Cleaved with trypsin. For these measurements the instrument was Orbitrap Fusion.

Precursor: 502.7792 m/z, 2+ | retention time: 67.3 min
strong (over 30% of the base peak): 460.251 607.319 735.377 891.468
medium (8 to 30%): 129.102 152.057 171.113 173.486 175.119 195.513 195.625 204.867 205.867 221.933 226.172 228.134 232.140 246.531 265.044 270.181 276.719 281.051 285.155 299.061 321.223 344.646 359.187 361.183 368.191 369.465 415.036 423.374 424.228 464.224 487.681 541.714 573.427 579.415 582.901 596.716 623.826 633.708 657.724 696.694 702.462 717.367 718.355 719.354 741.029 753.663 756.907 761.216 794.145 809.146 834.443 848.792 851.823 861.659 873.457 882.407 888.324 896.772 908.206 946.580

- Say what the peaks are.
  175.12 [y1] | 232.14 [y2] | 361.18 [y3] | 460.25 [y4] | 607.32 [y5] | 735.38 [y6] | 368.19 [y6^2] | 834.44 [y7] | 891.47 [y8] | 171.11 [b2] | 270.18 [b3] | 717.37 [y6-18] | 718.36 [y6-17] | 359.19 [y6-18^2] | 873.46 [y8-18] | 228.13 [int VQ] | 285.16 [int GVQ]

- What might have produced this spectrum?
  LGVQFVEGR (99%)

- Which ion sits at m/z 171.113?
  For m/z 171.113, the assignment is b2: the first 2 residues (LG), charge 1+.

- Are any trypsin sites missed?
  Count: 0.